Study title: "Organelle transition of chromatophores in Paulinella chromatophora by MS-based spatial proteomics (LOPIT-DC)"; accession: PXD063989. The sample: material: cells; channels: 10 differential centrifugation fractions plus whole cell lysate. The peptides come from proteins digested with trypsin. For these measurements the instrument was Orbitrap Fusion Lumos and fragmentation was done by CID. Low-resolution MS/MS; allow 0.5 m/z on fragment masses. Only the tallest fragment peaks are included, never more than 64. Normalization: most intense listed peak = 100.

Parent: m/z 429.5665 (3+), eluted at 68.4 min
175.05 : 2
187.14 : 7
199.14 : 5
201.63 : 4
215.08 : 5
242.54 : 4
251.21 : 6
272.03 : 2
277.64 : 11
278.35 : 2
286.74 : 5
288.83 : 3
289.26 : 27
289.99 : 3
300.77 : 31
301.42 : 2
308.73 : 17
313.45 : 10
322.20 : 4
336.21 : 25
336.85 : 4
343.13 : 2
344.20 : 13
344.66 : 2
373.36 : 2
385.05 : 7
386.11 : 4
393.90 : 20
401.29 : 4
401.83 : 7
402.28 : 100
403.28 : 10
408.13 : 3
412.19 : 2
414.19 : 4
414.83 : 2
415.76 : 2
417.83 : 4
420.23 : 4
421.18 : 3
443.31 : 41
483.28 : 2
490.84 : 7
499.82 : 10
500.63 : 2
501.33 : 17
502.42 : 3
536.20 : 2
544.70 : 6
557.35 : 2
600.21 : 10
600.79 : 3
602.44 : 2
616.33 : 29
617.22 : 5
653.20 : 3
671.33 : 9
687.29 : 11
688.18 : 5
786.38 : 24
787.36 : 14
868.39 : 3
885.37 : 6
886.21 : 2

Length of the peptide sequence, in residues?
11 residues long.

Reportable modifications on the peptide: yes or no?
No, there is none to report.

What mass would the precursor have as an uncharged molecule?
1285.678 Da, obtained as 3 × (m/z − 1.00728).

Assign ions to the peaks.
y1 = 175.05, b2 = 199.14, y2 = 289.26, b5++ = 300.77, y5++ = 308.73, b6++ = 336.21, y6++ = 344.20, b7++ = 393.90, y3 = 402.28, y3 M+1 = 403.28, b4 = 414.19, b8++ = 443.31, b9++ = 499.82, y4 = 501.33, y4 M+1 = 502.42, b5 = 600.21, y5 = 616.33, y5 M+1 = 617.22, b6 = 671.33, y6 = 687.29, y6 M+1 = 688.18, b7 = 786.38, b7 M+1 = 787.36, b8 = 885.37, b8 M+1 = 886.21

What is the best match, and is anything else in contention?
VVNTWADVLNR (prob. 99%)

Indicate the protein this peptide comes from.
Photosystem II protein D1 (psbA, A1XYT5), residues 313 to 323; number of other genes with the same peptide: 1.

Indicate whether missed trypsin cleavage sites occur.
Count: 0.

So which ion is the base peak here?
Identity of m/z 402.28: y3 - the last 3 residues (LNR), charge 1+.